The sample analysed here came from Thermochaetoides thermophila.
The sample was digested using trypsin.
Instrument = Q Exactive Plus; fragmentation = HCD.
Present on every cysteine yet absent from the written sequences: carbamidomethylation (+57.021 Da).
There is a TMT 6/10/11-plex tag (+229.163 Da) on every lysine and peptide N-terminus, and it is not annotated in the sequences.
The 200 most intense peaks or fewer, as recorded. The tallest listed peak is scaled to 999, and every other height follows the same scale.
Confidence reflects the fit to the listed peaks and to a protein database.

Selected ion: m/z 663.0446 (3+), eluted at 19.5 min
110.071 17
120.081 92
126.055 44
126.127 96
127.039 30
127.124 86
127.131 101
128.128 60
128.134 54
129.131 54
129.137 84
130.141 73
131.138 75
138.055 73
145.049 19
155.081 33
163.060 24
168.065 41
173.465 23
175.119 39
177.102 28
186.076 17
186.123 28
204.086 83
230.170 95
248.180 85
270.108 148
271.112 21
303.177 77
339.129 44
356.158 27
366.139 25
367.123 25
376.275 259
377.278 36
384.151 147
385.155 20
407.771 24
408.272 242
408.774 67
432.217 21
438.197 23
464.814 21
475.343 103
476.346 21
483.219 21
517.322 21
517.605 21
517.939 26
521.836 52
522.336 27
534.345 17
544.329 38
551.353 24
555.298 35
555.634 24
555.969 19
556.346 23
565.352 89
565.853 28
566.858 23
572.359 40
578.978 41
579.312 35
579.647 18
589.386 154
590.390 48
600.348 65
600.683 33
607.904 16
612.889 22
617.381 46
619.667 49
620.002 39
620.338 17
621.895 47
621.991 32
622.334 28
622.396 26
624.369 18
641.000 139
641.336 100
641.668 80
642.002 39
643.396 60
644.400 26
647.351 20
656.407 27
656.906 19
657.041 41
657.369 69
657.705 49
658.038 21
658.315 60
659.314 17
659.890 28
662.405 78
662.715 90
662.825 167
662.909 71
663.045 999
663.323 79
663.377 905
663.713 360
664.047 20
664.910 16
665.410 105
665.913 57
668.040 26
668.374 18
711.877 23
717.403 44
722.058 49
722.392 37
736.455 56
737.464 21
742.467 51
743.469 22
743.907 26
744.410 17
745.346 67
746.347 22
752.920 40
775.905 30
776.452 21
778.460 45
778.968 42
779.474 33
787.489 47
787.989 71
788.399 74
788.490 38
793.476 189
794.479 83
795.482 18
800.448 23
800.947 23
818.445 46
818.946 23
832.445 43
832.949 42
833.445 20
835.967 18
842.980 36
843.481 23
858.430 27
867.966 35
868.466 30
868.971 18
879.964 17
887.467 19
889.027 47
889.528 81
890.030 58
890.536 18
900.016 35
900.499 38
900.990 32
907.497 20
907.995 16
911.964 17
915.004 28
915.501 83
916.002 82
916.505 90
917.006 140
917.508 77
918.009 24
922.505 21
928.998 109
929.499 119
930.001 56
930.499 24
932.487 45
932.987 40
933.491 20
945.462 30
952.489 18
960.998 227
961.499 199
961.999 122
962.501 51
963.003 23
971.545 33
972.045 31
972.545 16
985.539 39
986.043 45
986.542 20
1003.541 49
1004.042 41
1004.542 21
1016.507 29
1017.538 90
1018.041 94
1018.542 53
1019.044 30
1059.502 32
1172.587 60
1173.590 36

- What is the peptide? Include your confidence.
  KIDINSLSPEEQR
Reliability: 99%
Next best: none found

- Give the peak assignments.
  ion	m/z
reporter	126.127
reporter	127.124
reporter	127.131
reporter	128.128
reporter	128.134
reporter	129.131
reporter	129.137
reporter	130.141
reporter	131.138
y1	175.119
cleaved tag	230.170
y2	303.177
b3^2	408.272
b3^2 M+1	408.774
y3	432.217
b4^2	464.814
b5^2	521.836
b5^2 M+1	522.336
b6-H2O^2	556.346
b6^2	565.352
b6^2 M+1	565.853
b7-H2O^2	612.889
b7^2	621.895
b7^2 M+1	622.396
b8-H2O^2	656.407
b8-H2O^2 M+1	656.906
parent-H2O^3	657.041
parent-NH3^3	657.369
parent-NH3^3 M+1	657.705
parent-NH3^3 M+2	658.038
y5	658.315
y5 M+1	659.314
parent^3	663.045
parent^3 M+1	663.377
parent^3 M+2	663.713
parent^3 M+3	664.047
b8^2	665.410
b8^2 M+1	665.913
y6	745.346
y6 M+1	746.347
b10^2	778.460
b10^2 M+1	778.968
b10^2 M+2	779.474
b11^2	842.980
b11^2 M+1	843.481
y7	858.430
y8	945.462
y9	1059.502
y10	1172.587
y10 M+1	1173.590

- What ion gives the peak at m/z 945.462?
  Peak at m/z 945.462, assigned y8: the last 8 residues (SLSPEEQR), charge 1+.

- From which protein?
  mRNA stability protein (CTHT_0046210, G0S9K5, Chaetomium thermophilum), residues 8 to 20.

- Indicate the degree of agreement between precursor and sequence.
  Theoretical m/z 663.0457; mass error -1.6 ppm.

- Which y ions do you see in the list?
  y1, y2, y3, y5, y6, y7, y8, y9 and y10.